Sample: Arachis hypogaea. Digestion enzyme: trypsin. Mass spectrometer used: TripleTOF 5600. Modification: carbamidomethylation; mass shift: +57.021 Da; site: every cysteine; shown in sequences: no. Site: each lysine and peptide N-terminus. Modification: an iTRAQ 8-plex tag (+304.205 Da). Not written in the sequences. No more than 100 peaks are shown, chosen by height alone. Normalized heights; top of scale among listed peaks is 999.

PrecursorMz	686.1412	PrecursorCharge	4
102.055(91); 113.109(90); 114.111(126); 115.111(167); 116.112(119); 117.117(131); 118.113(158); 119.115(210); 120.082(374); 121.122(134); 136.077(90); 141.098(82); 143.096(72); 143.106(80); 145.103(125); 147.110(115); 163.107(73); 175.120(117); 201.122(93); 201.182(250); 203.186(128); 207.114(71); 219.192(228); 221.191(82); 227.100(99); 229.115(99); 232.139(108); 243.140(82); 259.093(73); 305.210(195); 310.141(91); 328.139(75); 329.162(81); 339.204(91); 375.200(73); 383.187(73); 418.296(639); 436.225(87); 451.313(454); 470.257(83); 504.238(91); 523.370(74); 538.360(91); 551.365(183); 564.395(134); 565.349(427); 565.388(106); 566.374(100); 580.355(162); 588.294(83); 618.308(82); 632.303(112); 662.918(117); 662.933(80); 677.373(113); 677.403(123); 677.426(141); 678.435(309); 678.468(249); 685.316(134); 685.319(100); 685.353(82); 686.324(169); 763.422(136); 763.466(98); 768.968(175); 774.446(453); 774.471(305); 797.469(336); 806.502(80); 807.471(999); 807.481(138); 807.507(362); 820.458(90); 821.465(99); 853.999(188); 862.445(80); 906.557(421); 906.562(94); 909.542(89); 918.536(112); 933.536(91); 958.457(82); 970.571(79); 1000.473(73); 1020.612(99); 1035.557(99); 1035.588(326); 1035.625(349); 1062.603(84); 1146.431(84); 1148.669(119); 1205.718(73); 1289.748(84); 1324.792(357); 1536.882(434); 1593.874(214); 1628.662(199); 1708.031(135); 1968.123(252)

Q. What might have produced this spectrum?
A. LFLEVELGPDLRPIAPPEK
Probability: 0.99

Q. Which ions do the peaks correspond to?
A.
ion	m/z
y1+	451.313
y2+	580.355
y3+	677.403
y3++	339.204
y4+	774.471
y9+	1324.792
y9++	662.918
y11+	1536.882
y11++	768.968
y12++	797.469
y13++	853.999
y14++	918.536
b1+	418.296
b2+	565.349
b3+	678.435
b4+	807.481
b5+	906.562
b6+	1035.588
b7+	1148.669
b8+	1205.718
b15+	1968.123
y14-H2O++	909.542
internal-LGPD	383.187
immonium E	102.055
whole tag	305.210
reporter ion	113.109
reporter ion	114.111
reporter ion	115.111
reporter ion	116.112
reporter ion	117.117
reporter ion	118.113
reporter ion	119.115
reporter ion	121.122

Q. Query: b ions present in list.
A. b1, b2, b3, b4, b5, b6, b7, b8 and b15.